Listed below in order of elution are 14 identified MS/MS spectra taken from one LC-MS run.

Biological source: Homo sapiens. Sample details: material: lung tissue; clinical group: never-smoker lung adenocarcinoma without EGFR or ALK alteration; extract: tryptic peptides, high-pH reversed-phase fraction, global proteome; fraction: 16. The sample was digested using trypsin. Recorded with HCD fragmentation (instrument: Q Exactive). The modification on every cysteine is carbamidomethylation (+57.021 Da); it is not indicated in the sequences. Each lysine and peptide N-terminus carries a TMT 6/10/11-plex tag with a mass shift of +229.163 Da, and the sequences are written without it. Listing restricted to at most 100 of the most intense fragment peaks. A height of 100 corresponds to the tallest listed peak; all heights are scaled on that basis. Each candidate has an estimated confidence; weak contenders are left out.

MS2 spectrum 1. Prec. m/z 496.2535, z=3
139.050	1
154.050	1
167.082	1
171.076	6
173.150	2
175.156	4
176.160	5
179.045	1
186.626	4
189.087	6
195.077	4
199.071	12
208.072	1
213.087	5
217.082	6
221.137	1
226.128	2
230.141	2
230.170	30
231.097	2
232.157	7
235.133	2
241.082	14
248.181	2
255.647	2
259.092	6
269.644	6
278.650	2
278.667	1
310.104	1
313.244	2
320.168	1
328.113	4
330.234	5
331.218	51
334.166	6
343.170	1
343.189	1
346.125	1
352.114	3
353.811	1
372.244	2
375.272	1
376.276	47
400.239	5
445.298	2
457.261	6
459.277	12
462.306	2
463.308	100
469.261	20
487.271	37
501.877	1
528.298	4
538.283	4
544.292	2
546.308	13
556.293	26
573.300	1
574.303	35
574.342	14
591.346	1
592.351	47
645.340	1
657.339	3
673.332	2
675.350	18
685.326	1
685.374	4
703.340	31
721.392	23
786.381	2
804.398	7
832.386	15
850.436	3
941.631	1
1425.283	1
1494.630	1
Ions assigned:
* 189.087 = internal ES-CO
* 199.071 = internal ES-H2O
* 217.082 = internal ES
* 230.170 = cleaved tag
* 232.157 = y2^2
* 330.234 = a1
* 334.166 = y7^3
* 376.276 = y1
* 445.298 = y2-H2O
* 459.277 = a2
* 463.308 = y2
* 469.261 = b2-H2O
* 487.271 = b2
* 546.308 = a3
* 556.293 = b3-H2O
* 574.303 = b3
* 574.342 = y3-H2O
* 592.351 = y3
Possible sequences:
1) QESSM[Oxidation]SESK (0.90)
Bond coverage: 5 of 8; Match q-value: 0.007; Residues the ladder does not order: Q1-E2, S4-S6

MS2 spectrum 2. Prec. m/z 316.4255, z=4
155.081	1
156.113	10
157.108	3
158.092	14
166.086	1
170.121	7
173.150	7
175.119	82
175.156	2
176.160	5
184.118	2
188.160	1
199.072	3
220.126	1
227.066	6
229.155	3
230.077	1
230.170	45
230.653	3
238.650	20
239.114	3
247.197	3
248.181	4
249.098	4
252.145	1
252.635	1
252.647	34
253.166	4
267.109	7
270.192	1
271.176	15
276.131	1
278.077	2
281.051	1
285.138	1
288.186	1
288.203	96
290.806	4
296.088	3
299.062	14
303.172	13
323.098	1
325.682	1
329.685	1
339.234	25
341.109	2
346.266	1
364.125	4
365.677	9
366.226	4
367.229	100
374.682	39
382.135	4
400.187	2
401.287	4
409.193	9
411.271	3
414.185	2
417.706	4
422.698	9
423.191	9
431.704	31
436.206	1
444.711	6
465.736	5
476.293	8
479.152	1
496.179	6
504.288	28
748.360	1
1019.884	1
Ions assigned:
* 157.108 = y1-H2O
* 158.092 = y1-NH3
* 175.119 = y1
* 184.118 = b1^2
* 230.077 = internal DN
* 230.170 = cleaved tag
* 239.114 = internal HE-CO
* 249.098 = internal HE-H2O
* 252.647 = b2^2
* 267.109 = internal HE
* 270.192 = y2-H2O
* 271.176 = y2-NH3
* 288.203 = y2
* 339.234 = a1
* 364.125 = internal HED-H2O
* 365.677 = b4-H2O^2
* 367.229 = b1
* 374.682 = b4^2
* 382.135 = internal HED
* 401.287 = y3
* 422.698 = b5-H2O^2
* 423.191 = b5-NH3^2
* 431.704 = b5^2
* 476.293 = a2
* 496.179 = internal HEDN
* 504.288 = b2
* 748.360 = b4
Possible sequences:
1) HHEDNLLR (0.99)
Bond coverage: 6 of 7; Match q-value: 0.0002; Residues the ladder does not order: E3-D4

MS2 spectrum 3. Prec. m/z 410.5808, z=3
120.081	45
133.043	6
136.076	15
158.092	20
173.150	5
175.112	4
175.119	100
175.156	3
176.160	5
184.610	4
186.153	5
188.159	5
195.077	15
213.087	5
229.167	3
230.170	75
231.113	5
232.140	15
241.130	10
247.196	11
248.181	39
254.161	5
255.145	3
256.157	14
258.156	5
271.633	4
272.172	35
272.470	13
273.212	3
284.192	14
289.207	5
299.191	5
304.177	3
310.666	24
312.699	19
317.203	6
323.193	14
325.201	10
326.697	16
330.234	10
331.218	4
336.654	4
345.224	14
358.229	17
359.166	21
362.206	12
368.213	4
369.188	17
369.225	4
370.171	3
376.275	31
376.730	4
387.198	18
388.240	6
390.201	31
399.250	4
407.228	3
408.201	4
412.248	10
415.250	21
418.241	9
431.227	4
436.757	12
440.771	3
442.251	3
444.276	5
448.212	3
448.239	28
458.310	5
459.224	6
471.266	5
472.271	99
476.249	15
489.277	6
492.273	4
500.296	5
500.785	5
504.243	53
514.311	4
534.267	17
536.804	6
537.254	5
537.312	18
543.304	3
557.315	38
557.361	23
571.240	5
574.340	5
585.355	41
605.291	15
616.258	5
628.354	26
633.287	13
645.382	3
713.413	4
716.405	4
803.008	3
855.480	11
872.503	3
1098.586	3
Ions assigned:
* 158.092 = y1-NH3
* 175.119 = y1
* 230.170 = cleaved tag
* 323.193 = y6^2
* 330.234 = a1
* 331.218 = y2
* 358.229 = b1
* 415.250 = b2
* 436.757 = y9^2
* 444.276 = a3
* 472.271 = b3
* 500.296 = y4-NH3
* 557.315 = y5-NH3
* 557.361 = a4
* 574.340 = y5
* 585.355 = b4
* 628.354 = y6-NH3
* 645.382 = y6
* 713.413 = b6
* 855.480 = y9-NH3
* 872.503 = y9
Possible sequences:
1) QGGLAGSVRR (0.99)
Bond coverage: 8 of 9; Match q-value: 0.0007; Residues the ladder does not order: S7-V8

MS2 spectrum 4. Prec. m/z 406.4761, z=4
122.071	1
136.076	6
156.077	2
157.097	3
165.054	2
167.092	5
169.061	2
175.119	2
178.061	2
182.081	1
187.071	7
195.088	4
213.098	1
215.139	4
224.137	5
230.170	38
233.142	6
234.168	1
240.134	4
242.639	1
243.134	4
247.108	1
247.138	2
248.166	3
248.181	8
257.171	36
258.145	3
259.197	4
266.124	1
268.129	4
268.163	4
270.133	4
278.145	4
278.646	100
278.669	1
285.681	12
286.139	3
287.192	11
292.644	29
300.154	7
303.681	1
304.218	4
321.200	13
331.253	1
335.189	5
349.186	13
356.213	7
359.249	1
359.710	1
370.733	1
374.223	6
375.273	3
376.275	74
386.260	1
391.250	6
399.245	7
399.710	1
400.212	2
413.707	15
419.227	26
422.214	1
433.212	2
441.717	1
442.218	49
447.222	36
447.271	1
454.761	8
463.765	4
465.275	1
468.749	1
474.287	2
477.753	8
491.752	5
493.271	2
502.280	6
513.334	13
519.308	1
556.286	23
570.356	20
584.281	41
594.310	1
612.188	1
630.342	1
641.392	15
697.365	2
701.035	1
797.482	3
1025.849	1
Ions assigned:
* 157.097 = internal GV
* 167.092 = internal GH-CO
* 169.061 = internal EG-H2O
* 187.071 = internal EG
* 195.088 = internal GH
* 215.139 = internal LE-CO
* 230.170 = cleaved tag
* 243.134 = internal LE
* 257.171 = y2^2
* 259.197 = a1
* 266.124 = internal AGH
* 268.129 = internal EGV-H2O
* 285.681 = y3^2
* 286.139 = internal EGV
* 287.192 = b1
* 292.644 = b3^2
* 300.154 = internal LEG
* 321.200 = y4^2
* 349.186 = b4^2
* 359.249 = y1-NH3
* 370.733 = y5^2
* 376.275 = y1
* 399.245 = y6^2
* 413.707 = b5^2
* 419.227 = a2
* 433.212 = b6-H2O^2
* 442.218 = b6^2
* 447.222 = b2
* 454.761 = y7-H2O^2
* 463.765 = y7^2
* 491.752 = b7^2
* 513.334 = y2
* 556.286 = a3
* 570.356 = y3
* 584.281 = b3
* 641.392 = y4
* 697.365 = b4
* 797.482 = y6
Possible sequences:
1) GCHLEGVAGHK (0.99)
Bond coverage: 10 of 10; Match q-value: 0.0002; Residues the ladder does not order: none

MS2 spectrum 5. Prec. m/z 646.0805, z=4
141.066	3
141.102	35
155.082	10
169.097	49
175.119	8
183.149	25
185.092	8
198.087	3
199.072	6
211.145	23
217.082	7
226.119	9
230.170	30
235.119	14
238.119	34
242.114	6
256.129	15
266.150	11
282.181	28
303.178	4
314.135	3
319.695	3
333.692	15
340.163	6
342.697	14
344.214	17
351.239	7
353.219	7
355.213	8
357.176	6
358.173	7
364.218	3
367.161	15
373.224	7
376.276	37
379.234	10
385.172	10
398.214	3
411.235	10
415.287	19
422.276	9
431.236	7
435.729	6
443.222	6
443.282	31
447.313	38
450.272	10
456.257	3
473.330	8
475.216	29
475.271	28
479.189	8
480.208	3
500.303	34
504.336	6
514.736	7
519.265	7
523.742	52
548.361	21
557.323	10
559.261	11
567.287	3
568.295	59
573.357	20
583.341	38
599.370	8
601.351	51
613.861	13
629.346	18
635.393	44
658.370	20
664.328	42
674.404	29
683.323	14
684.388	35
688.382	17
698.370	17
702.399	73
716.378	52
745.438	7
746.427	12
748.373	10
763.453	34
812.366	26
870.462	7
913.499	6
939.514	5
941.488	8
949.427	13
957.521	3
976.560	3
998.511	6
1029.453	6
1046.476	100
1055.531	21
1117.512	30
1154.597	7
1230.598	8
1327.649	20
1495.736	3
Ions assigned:
* 141.102 = internal PA-CO
* 169.097 = internal PA
* 175.119 = y1
* 183.149 = internal PL-CO
* 199.072 = internal SE-H2O
* 211.145 = internal PL
* 217.082 = internal SE
* 230.170 = cleaved tag
* 235.119 = internal PH
* 238.119 = internal PAS-H2O
* 256.129 = internal PAS
* 266.150 = internal PAP
* 282.181 = internal APL
* 303.178 = y2
* 314.135 = internal SEP
* 344.214 = b2
* 353.219 = internal APLA
* 357.176 = internal GTTP
* 379.234 = internal PAPL
* 385.172 = internal PASE
* 415.287 = a3
* 431.236 = y3
* 443.222 = y11^3
* 443.282 = b3
* 450.272 = internal PAPLA
* 475.216 = y7^2
* 479.189 = internal PHED
* 500.303 = b4
* 514.736 = y8-H2O^2
* 523.742 = y8^2
* 559.261 = y9^2
* 568.295 = y4
* 573.357 = a5
* 583.341 = b5-H2O
* 601.351 = b5
* 664.328 = y11^2
* 674.404 = a6
* 683.323 = y5
* 684.388 = b6-H2O
* 702.399 = b6
* 748.373 = y13^2
* 812.366 = y6
* 939.514 = b9-H2O
* 949.427 = y7
* 957.521 = b9
* 998.511 = b19-H2O^2
* 1029.453 = y8-NH3
* 1046.476 = y8
* 1117.512 = y9
* 1230.598 = y10
* 1327.649 = y11
* 1495.736 = y13
Possible sequences:
1) GGVGTTPASEPAPLAPHEDHQQR (0.99)
Bond coverage: 18 of 22; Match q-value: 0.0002; Residues the ladder does not order: G1-G2, P7-S9, P11-A12

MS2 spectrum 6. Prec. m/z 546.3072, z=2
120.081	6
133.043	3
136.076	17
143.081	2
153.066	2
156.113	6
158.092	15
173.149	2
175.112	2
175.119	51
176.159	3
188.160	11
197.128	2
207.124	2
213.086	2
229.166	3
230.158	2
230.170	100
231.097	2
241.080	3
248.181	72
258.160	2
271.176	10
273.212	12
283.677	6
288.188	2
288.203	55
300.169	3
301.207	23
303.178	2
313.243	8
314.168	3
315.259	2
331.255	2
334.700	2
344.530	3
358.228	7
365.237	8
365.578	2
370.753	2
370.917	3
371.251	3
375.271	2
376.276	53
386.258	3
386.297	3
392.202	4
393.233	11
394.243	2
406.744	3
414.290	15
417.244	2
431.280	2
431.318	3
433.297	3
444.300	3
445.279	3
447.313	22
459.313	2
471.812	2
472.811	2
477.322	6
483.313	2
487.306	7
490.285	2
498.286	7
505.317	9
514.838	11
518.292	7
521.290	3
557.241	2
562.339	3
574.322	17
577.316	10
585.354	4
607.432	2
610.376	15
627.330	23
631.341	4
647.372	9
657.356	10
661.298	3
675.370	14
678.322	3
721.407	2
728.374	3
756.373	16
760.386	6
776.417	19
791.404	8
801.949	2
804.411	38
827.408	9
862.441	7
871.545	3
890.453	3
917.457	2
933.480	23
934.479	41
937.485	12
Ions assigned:
* 133.043 = immonium C(cam)
* 158.092 = y1-NH3
* 175.119 = y1
* 230.170 = cleaved tag
* 271.176 = y2-NH3
* 273.212 = a1
* 288.203 = y2
* 301.207 = b1
* 386.297 = a2
* 414.290 = b2
* 417.244 = y3
* 518.292 = y4
* 574.322 = b3
* 647.372 = a4
* 657.356 = b4-H2O
* 661.298 = y5-NH3
* 675.370 = b4
* 678.322 = y5
* 776.417 = a5
* 791.404 = y6
* 804.411 = b5
Possible sequences:
1) ALCTELR (0.99)
Bond coverage: 6 of 6; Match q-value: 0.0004; Residues the ladder does not order: none

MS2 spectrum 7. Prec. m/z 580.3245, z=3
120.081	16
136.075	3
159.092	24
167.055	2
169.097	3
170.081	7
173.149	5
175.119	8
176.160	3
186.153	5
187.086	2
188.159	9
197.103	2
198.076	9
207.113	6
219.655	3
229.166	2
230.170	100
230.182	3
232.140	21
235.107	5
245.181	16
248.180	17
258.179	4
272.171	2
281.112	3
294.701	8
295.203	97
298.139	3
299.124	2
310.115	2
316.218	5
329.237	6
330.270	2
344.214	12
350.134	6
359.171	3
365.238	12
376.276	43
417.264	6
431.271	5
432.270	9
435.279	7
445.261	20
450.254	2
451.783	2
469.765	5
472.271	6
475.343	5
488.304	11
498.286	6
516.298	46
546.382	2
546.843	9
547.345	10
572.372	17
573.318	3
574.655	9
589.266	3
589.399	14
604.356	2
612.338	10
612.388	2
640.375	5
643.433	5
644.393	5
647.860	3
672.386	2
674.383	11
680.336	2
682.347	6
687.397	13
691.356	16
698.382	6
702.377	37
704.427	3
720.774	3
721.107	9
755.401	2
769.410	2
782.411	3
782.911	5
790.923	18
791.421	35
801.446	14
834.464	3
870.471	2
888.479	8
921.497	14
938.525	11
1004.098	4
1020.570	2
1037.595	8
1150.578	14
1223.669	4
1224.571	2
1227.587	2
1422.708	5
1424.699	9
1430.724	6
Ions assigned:
* 120.081 = immonium F
* 159.092 = immonium W
* 207.113 = internal SF-CO
* 230.170 = cleaved tag
* 235.107 = internal SF
* 258.179 = y2-NH3^2
* 295.203 = y3^2
* 316.218 = a1
* 344.214 = b1
* 350.134 = internal SFD
* 359.171 = internal TAW
* 376.276 = y1
* 417.264 = a2
* 445.261 = b2
* 469.765 = y6^2
* 488.304 = a3
* 498.286 = b3-H2O
* 516.298 = b3
* 572.372 = y3-NH3
* 574.655 = prec-NH3^3
* 589.399 = y3
* 612.338 = y8^2
* 647.860 = y9^2
* 674.383 = a4
* 682.347 = b10^2
* 687.397 = y4-NH3
* 698.382 = y10^2
* 702.377 = b4
* 704.427 = y4
* 801.446 = b5
* 834.464 = y5-NH3
* 870.471 = b6-H2O
* 888.479 = b6
* 921.497 = y6-NH3
* 938.525 = y6
* 1020.570 = y7-NH3
* 1037.595 = y7
* 1150.578 = b8
* 1223.669 = y8
Possible sequences:
1) NTAWVSFDGRK (0.99)
Bond coverage: 9 of 10; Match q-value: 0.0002; Residues the ladder does not order: G9-R10

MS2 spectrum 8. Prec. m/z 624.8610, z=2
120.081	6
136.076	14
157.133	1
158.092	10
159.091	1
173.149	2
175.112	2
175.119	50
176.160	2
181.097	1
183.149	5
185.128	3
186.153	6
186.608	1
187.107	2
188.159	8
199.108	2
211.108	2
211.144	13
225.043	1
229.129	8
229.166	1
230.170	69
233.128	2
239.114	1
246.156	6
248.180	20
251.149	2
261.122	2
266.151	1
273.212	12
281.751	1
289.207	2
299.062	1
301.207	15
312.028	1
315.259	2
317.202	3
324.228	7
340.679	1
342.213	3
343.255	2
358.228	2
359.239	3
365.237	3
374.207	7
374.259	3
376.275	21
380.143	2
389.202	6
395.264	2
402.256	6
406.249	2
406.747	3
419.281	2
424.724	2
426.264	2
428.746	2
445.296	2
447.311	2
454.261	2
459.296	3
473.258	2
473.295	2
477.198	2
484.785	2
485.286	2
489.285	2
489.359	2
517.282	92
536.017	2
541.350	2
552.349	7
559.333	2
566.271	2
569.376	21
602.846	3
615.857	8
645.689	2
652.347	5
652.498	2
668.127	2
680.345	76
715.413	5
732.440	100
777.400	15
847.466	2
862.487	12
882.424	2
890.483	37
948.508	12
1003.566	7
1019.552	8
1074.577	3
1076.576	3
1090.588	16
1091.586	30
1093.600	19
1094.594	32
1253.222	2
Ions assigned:
* 136.076 = immonium Y
* 157.133 = internal IA-CO
* 158.092 = y1-NH3
* 175.119 = y1
* 183.149 = internal PL-CO
* 185.128 = internal IA
* 211.144 = internal PL
* 229.129 = y2-NH3
* 230.170 = cleaved tag
* 233.128 = internal YP-CO
* 246.156 = y2
* 261.122 = internal YP
* 273.212 = a1
* 301.207 = b1
* 324.228 = internal PLI
* 342.213 = y3-NH3
* 359.239 = y3
* 374.207 = internal YPL
* 374.259 = a2
* 380.143 = internal TDY
* 395.264 = internal PLIA
* 402.256 = b2
* 477.198 = internal TDYP
* 489.285 = a3
* 517.282 = b3
* 552.349 = y5-NH3
* 569.376 = y5
* 615.857 = prec-H2O^2
* 652.347 = a4
* 680.345 = b4
* 715.413 = y6-NH3
* 732.440 = y6
* 777.400 = b5
* 847.466 = y7
* 862.487 = a6
* 890.483 = b6
* 948.508 = y8
* 1003.566 = b7
Possible sequences:
1) ATDYPLIAR (0.99)
Bond coverage: 8 of 8; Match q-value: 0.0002; Residues the ladder does not order: none

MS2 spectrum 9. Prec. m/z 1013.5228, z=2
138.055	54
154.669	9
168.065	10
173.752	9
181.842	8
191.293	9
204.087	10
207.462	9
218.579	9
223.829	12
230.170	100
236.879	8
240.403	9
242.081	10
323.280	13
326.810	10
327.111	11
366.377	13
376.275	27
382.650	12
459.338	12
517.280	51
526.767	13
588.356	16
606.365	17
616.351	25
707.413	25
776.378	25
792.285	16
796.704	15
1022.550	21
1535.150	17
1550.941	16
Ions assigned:
* 230.170 = cleaved tag
* 376.275 = y1
* 517.280 = b3
* 588.356 = y3-H2O
* 606.365 = y3
* 616.351 = b4
* 707.413 = y4
* 776.378 = b5
* 1022.550 = y7
Possible sequences:
1) ASEVCLDDTVTTEK (0.99)
Bond coverage: 7 of 13; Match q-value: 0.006; Residues the ladder does not order: A1-E3, L6-D7, D8-V10, T12-E13

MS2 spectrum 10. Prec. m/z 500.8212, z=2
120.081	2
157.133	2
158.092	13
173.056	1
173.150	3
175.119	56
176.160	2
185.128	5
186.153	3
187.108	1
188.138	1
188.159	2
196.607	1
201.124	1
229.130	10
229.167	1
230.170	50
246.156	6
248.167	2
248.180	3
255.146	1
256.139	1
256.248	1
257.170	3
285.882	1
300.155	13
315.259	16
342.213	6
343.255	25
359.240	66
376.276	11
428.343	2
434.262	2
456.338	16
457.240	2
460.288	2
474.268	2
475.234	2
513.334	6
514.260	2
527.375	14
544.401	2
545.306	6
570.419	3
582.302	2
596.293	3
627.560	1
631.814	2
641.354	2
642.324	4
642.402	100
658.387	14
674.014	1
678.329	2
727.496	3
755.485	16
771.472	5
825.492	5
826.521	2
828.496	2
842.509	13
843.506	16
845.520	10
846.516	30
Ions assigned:
* 157.133 = internal LA-CO
* 158.092 = y1-NH3
* 175.119 = y1
* 185.128 = internal LA
* 229.130 = y2-NH3
* 230.170 = cleaved tag
* 246.156 = y2
* 300.155 = internal LAD
* 315.259 = a1
* 342.213 = y3-NH3
* 343.255 = b1
* 359.240 = y3
* 428.343 = a2
* 456.338 = b2
* 457.240 = y4-NH3
* 474.268 = y4
* 527.375 = b3
* 545.306 = y5
* 641.354 = y6-NH3
* 642.402 = b4
* 658.387 = y6
* 727.496 = a5
* 755.485 = b5
* 826.521 = b6
Possible sequences:
1) LLADLAR (0.99)
Bond coverage: 6 of 6; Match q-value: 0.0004; Residues the ladder does not order: none

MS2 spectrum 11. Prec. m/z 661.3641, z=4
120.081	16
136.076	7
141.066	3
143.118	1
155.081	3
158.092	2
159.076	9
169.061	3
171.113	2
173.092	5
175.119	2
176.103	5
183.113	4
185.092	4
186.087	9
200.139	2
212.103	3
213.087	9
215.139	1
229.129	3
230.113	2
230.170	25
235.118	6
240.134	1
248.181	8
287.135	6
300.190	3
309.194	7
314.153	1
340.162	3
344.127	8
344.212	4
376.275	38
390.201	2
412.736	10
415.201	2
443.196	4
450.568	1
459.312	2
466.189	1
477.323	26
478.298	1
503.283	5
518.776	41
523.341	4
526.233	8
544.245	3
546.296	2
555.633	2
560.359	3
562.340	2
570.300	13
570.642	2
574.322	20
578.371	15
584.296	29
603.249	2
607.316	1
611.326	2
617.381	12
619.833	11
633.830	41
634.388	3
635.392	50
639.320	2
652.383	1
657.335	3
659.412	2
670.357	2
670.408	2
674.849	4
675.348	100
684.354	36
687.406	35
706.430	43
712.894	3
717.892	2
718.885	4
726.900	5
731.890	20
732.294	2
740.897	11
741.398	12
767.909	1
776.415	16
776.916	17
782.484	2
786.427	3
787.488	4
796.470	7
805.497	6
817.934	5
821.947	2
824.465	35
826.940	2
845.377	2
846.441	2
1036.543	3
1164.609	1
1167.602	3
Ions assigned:
* 141.066 = internal TG-H2O
* 143.118 = internal VA-CO
* 155.081 = internal AT-H2O
* 158.092 = internal GQ-CO
* 159.076 = internal TG
* 171.113 = internal VA
* 173.092 = internal AT
* 185.092 = internal PD-CO
* 186.087 = internal GQ
* 212.103 = internal ATG-H2O
* 213.087 = internal PD
* 215.139 = internal TI
* 230.113 = internal ATG
* 230.170 = cleaved tag
* 235.118 = internal HP
* 287.135 = internal TGQ
* 309.194 = y4-H2O^2
* 344.127 = internal PDM
* 376.275 = y1
* 390.201 = b1
* 412.736 = b5^2
* 443.196 = internal PDMV
* 459.312 = y2-H2O
* 477.323 = y2
* 503.283 = b2
* 518.776 = b7^2
* 544.245 = internal PDMVT
* 560.359 = y3-H2O
* 574.322 = b3
* 578.371 = y3
* 584.296 = b8^2
* 617.381 = y4-H2O
* 633.830 = b9^2
* 635.392 = y4
* 659.412 = a4
* 675.348 = b10-H2O^2
* 684.354 = b10^2
* 687.406 = b4
* 706.430 = y5
* 731.890 = b11-H2O^2
* 740.897 = b11^2
* 741.398 = b11^2 13C
* 776.415 = b12^2
* 776.916 = b12^2 13C
* 787.488 = y6-H2O
* 796.470 = a5
* 805.497 = y6
* 817.934 = b13-H2O^2
* 824.465 = b5
* 826.940 = b13^2
* 846.441 = b14-H2O^2
* 1036.543 = b7
Possible sequences:
1) CLAIHPDMVTIATGQVAGTTK (0.99)
Bond coverage: 18 of 20; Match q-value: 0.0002; Residues the ladder does not order: P6-D7, G14-Q15

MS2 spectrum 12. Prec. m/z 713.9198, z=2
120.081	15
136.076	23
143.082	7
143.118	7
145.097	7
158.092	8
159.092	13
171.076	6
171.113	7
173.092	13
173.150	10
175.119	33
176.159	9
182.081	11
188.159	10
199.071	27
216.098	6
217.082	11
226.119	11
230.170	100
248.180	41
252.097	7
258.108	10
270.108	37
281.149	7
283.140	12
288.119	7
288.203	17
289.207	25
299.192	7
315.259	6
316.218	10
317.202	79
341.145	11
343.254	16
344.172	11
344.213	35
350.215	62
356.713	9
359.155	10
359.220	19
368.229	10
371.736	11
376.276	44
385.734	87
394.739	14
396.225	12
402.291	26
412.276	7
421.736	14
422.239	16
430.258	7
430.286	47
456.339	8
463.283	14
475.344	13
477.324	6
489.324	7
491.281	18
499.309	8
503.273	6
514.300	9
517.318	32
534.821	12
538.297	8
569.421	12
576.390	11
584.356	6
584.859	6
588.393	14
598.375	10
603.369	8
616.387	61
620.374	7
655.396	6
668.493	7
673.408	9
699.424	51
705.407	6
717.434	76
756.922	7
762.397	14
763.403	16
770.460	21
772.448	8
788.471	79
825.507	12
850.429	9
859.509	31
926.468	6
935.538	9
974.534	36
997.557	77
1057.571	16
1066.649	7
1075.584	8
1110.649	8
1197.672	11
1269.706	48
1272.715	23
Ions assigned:
* 158.092 = y1-NH3
* 159.092 = immonium W
* 175.119 = y1
* 230.170 = cleaved tag
* 289.207 = a1
* 317.202 = b1
* 344.172 = y2-NH3
* 402.291 = a2
* 412.276 = b2-H2O
* 430.286 = b2
* 503.273 = y4
* 655.396 = b4
* 705.407 = prec-NH3^2
* 772.448 = y7
* 825.507 = b6
* 997.557 = y9
* 1066.649 = b9
* 1110.649 = y10
Possible sequences:
1) SIPQGIVAAWR (0.99)
Bond coverage: 7 of 10; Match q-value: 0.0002; Residues the ladder does not order: P3-Q4, G5-I6

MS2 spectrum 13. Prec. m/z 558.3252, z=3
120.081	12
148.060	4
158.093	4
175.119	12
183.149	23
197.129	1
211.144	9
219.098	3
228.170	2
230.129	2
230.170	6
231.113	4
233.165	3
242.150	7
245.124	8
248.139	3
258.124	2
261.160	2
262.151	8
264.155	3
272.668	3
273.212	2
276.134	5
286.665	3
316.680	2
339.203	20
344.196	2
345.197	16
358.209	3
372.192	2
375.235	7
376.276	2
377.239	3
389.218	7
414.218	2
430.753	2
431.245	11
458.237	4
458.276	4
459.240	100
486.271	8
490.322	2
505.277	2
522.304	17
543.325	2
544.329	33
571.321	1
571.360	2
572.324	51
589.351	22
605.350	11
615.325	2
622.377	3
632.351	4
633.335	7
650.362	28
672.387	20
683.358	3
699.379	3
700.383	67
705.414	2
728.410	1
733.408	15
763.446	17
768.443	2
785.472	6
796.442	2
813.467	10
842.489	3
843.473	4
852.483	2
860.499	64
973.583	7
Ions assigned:
* 120.081 = immonium F
* 158.093 = y1-NH3
* 175.119 = y1
* 183.149 = internal LP-CO
* 211.144 = internal LP
* 230.170 = cleaved tag
* 233.165 = internal FL-CO
* 242.150 = internal LQ
* 245.124 = y2-NH3
* 248.139 = internal QF-CO
* 261.160 = internal FL
* 262.151 = y2
* 276.134 = internal QF
* 316.680 = y5-H2O^2
* 339.203 = internal QLP
* 345.197 = b1
* 358.209 = y3-NH3
* 375.235 = y3
* 389.218 = internal LQF
* 430.753 = y7^2
* 431.245 = a2
* 459.240 = b2
* 486.271 = internal PLQF
* 505.277 = y4-NH3
* 522.304 = y4
* 544.329 = a3
* 572.324 = b3
* 632.351 = y5-H2O
* 633.335 = y5-NH3
* 650.362 = y5
* 672.387 = a4
* 683.358 = b4-NH3
* 700.383 = b4
* 763.446 = y6
* 785.472 = a5
* 796.442 = b5-NH3
* 813.467 = b5
* 842.489 = y7-H2O
* 843.473 = y7-NH3
* 860.499 = y7
* 973.583 = y8
Possible sequences:
1) DNLQLPLQFLSR (0.99)
Bond coverage: 11 of 11; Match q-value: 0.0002; Residues the ladder does not order: none

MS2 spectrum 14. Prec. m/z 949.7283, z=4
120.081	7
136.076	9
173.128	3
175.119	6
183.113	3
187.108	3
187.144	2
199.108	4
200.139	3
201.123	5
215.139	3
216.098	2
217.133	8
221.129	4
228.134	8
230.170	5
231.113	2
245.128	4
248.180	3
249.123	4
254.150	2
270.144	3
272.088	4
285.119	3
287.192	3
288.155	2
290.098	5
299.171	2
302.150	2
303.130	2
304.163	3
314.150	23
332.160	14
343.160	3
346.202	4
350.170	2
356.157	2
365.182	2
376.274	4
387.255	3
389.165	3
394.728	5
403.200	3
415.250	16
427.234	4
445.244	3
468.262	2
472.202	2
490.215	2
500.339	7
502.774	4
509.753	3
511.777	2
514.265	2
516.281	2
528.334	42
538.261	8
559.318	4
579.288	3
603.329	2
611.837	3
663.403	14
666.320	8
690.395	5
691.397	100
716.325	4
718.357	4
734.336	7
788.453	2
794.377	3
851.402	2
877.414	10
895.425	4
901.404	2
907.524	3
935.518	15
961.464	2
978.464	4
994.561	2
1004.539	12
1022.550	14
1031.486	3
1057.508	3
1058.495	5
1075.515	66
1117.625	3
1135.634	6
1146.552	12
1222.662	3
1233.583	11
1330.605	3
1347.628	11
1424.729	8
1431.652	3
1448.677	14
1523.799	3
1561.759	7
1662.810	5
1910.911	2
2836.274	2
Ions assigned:
* 120.081 = immonium F
* 136.076 = immonium Y
* 173.128 = internal SL-CO
* 175.119 = y1
* 183.113 = internal SL-H2O
* 187.144 = internal TL-CO
* 200.139 = internal VQ-CO
* 201.123 = internal SL
* 215.139 = internal TL
* 216.098 = internal TN
* 217.133 = internal PF-CO
* 221.129 = internal TF-CO
* 228.134 = internal VQ
* 230.170 = cleaved tag
* 231.113 = internal TF-H2O
* 245.128 = internal PF
* 249.123 = internal TF
* 270.144 = internal SLS-H2O
* 272.088 = internal SSD-H2O
* 285.119 = internal TNS-H2O
* 287.192 = b1
* 288.155 = internal SLS
* 290.098 = internal SSD
* 299.171 = internal QVA
* 303.130 = internal TNS
* 304.163 = y2
* 314.150 = internal PFS-H2O
* 332.160 = internal PFS
* 343.160 = internal DVQ
* 350.170 = internal TFT
* 387.255 = a2
* 389.165 = internal SSDV
* 415.250 = b2
* 445.244 = internal PFSL
* 500.339 = a3
* 528.334 = b3
* 579.288 = y4
* 663.403 = a4
* 666.320 = y5
* 691.397 = b4
* 788.453 = b5
* 794.377 = y6
* 877.414 = y7-H2O
* 895.425 = y7
* 907.524 = a6
* 935.518 = b6
* 978.464 = y8-CH4SO
* 994.561 = a7
* 1004.539 = b7-H2O
* 1022.550 = b7
* 1075.515 = y9-CH4SO
* 1117.625 = b8-H2O
* 1135.634 = b8
* 1146.552 = y10-CH4SO
* 1222.662 = b9
* 1233.583 = y11-CH4SO
* 1347.628 = y12-CH4SO
* 1424.729 = b11
* 1448.677 = y13-CH4SO
* 1523.799 = b12
* 1561.759 = y14-CH4SO
* 1662.810 = y15-CH4SO
* 1910.911 = y17-CH4SO
Possible sequences:
1) GQLYPFSLSSDVQVATFTLTNSAPM[Oxidation]TQSFQER (0.99)
Bond coverage: 17 of 31; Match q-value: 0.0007; Residues the ladder does not order: S10-D11, Q13-M25, F29-Q30